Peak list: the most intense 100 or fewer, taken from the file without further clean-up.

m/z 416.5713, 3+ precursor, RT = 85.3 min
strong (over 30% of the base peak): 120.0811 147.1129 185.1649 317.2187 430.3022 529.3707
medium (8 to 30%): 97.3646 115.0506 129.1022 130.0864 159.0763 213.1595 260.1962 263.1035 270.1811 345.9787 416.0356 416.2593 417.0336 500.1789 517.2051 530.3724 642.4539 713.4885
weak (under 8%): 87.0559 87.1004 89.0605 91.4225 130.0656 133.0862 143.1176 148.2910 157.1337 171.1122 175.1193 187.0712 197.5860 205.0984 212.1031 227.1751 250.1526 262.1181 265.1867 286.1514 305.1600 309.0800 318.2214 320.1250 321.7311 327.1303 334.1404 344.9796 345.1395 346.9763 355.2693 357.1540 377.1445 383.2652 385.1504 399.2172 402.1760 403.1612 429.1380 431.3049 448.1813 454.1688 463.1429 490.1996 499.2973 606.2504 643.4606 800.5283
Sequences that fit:
1) GGFDASALVLGLK (firm)
Modified residues: none; Matched intensity: 75%; Bonds covered: 11 of 12; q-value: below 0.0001; Source protein: Iminosuccinate reductase (bhcD, A1B8Z0); Measured neutral mass: 1246.692 Da
Fragment matches:
  430.3022 y4
  120.0811 imm(F)
  529.3707 y5
  317.2187 y3
  147.1129 y1
  185.1649 internal-LV-CO
  642.4539 y6
  129.1022 y1-H2O
  260.1962 y2
  159.0763 internal-AS
  270.1811 internal-VLG
  517.2051 b6-H2O
  263.1035 internal-FD
  530.3724 y5 isotope
  213.1595 internal-LV
  115.0506 b2
  130.0864 y1-NH3
  713.4885 y7
  431.3049 y4 isotope
  377.1445 b4
  448.1813 b5
  318.2214 y3 isotope
  262.1181 b3
  87.0559 a2
  606.2504 b7
  187.0712 internal-DA
  143.1176 internal-LG-CO
  800.5283 y8
  383.2652 internal-LVLG
  643.4606 y6 isotope
  265.1867 y5++
  321.7311 y6++
  205.0984 internal-GF
  345.1395 internal-DASA
  320.1250 internal-GFD
  334.1404 internal-FDA
  171.1122 internal-LG

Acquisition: Sample from Paracoccus denitrificans SD1. Sample details: material: cells. Peptides were generated by digestion with trypsin. MS2 spectra: HCD, acquired on Orbitrap Exploris 480.